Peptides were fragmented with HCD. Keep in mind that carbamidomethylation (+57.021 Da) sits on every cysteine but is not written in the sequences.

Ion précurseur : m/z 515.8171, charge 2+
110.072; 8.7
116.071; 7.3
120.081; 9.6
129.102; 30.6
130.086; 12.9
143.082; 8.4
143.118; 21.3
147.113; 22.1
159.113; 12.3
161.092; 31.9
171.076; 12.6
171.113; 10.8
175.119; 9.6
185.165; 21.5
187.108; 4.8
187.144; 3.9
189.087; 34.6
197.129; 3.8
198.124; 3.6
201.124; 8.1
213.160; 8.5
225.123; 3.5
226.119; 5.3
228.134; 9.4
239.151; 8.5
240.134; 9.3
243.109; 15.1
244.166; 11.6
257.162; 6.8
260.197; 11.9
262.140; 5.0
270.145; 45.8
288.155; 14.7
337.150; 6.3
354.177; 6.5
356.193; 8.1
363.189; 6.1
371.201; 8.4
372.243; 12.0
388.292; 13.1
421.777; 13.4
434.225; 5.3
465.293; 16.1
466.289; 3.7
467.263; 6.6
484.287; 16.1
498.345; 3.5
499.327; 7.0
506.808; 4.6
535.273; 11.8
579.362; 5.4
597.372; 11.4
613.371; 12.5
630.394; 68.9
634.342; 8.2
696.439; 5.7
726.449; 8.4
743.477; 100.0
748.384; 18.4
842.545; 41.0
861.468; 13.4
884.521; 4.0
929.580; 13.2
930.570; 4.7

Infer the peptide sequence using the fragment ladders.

The neutral mass is 1029.620 Da for the 2+ precursor at m/z 515.8171.

Beginning at water plus a proton (19.018), read the y ions from the C-terminus:
y1 147.113: +128.095 = K
y2 260.197: +113.084 = L/I
y3 388.292: +128.095 = K
y5 630.394: +242.102 = a mass that would fit N + Q
y6 743.477: +113.083 = L/I
y7 842.545: +99.068 = V
y8 929.580: +87.035 = S
End of the y ladder to MH+: 101.05 = T

In the b series, reading runs from the N-terminus and begins at a proton (1.007):
b2 189.087: +188.080 = a mass that would fit G + M, or S + T
b3 288.155: +99.068 = V
b ion 884.521: +596.366 = a stretch of undetermined residues
Last b ion to MH+ minus water: 128.10 = K

These singly charged ions give only part of the sequence: TSVL<242.102>KLK. L is written for L/I.

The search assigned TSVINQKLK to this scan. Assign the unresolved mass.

- NQ: calculated 242.102, observed 242.102
The whole peptide comes to 1029.618 Da, against 1029.620 measured.

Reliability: high
Peak identities:
ion	m/z
y_1	147.113
y_2	260.197
y_3	388.292
y_5	630.394
y_6	743.477
y_6^2	372.243
y_7	842.545
y_7^2	421.777
y_8	929.580
y_8^2	465.293
b_2	189.087
b_3	288.155
b_8	884.521
y_1-H2O	129.102
y_1-NH3	130.086
y_4-NH3	499.327
y_5-NH3	613.371
y_6-NH3	726.449
b_2-H2O	171.076
b_3-H2O	270.145
a_2	161.092
parent-H2O^2	506.808
SV-CO internal	159.113
VI-CO internal	185.165
SV internal	187.108
VI internal	213.160
IN internal	228.134
NQ internal	243.109
QK internal	257.162
INQ internal	356.193
NQK internal	371.201
INQK internal	484.287